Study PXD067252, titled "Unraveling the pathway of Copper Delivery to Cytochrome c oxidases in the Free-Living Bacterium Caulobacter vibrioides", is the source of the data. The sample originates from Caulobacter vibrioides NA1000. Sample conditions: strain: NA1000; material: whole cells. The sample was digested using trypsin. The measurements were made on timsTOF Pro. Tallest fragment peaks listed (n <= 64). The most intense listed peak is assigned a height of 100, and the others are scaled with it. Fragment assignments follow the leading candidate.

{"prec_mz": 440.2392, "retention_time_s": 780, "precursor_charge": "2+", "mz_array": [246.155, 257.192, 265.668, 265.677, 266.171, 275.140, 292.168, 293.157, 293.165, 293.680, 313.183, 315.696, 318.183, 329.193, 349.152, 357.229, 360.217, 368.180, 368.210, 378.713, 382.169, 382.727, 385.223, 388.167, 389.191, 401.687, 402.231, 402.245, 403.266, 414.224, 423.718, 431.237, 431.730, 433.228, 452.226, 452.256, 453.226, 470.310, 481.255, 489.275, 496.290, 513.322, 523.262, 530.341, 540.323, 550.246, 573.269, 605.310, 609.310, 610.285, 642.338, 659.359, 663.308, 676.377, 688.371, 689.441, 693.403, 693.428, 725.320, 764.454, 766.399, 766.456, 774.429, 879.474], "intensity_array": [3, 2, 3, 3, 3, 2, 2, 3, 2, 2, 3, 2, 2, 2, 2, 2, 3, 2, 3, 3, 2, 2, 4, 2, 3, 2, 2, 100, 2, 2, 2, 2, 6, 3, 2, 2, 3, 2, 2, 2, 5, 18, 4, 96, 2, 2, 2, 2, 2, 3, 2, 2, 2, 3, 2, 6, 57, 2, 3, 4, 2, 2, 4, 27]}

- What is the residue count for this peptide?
  The peptide has 8 residues.

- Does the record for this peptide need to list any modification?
  Nope.

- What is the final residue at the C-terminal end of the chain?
  Arginine (R)

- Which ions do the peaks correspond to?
  246.155 (y2); 402.245 (y4); 530.341 (y5); 265.677 (y5++); 693.403 (y6); 764.454 (y7); 382.727 (y7++); 385.223 (y4-NH3); 513.322 (y5-NH3); 676.377 (y6-NH3); 431.237 (parent-H2O++); 431.730 (parent-NH3++); 879.474 (parent); 292.168 (int. YK)

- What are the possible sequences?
  - DAYKGVAR: confident

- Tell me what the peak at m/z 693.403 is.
  The peak at m/z 693.403 belongs to y6, i.e. the last 6 residues (YKGVAR), charge 1+.

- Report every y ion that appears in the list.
  y2, y4, y5, y6 and y7.

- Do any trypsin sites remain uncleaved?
  1, namely after K4.